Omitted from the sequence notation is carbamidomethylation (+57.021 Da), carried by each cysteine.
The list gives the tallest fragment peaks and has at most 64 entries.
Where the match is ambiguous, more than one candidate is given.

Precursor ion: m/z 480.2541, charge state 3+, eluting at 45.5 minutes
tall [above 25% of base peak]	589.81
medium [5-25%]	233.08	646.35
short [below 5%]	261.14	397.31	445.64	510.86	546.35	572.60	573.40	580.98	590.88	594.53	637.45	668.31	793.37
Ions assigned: 233.08 (a2), 261.14 (b2), 546.35 (y9²⁺), 589.81 (y10²⁺), 637.45 (y11-H2O²⁺), 793.37 (y6)
Putative peptide: FISANLPCNKFK
Certainty: 0.90
Competing matches: none
Mods: only the fixed ones
Theoretical neutral mass: 1437.7439 Da
Matched intensity: 87%
Cleavages seen: 3 of 11
Stretches of unproven order: F1-I2, A4-L6, P7-K12

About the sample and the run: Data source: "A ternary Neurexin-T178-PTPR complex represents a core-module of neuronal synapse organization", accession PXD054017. Species in the dataset: Mus musculus and Rattus norvegicus. The sample: material: brain membrane fraction; treatment: affinity purification with anti-NRX1-3; method: Orbitrap Elite, CID top10. Enzyme: trypsin. Peptides were fragmented with CID. Expect fragment mass errors of up to 0.5 m/z.